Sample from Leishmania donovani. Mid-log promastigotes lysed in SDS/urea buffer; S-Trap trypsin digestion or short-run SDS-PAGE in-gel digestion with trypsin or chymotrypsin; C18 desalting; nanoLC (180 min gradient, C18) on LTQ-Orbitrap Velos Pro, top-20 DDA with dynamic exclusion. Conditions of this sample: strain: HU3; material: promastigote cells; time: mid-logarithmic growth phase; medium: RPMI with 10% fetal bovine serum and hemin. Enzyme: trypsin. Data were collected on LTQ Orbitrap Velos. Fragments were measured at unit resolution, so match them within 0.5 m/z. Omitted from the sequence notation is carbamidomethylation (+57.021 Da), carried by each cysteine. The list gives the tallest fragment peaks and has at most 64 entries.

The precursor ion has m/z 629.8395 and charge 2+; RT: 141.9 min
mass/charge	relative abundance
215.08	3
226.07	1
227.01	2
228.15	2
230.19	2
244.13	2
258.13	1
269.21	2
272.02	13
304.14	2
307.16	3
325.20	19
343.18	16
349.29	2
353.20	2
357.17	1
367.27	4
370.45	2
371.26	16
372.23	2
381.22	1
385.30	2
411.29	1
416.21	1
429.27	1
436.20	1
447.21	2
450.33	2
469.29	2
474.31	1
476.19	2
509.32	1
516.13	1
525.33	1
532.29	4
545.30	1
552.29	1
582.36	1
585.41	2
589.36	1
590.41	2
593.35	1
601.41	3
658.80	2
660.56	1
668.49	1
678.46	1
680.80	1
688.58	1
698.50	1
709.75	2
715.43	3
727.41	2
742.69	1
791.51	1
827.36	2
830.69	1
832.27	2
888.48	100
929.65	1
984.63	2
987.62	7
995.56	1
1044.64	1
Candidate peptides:
1) VDGVPCVFLPR | 0.99
Molecular formula: C57H91N15O15S; Theoretical neutral mass: 1257.6540 Da; Error: +8.3 ppm; Share of listed intensity explained: 60%; Bond coverage: 4 of 10; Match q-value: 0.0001
Fragment ions: 215.08 = b2, 272.02 = b3 or y2, 343.18 = a4, 367.27 = y3-H2O, 371.26 = b4, 372.23 = b4 iso1, 385.30 = y3, 532.29 = y4, 727.41 = b7, 888.48 = y7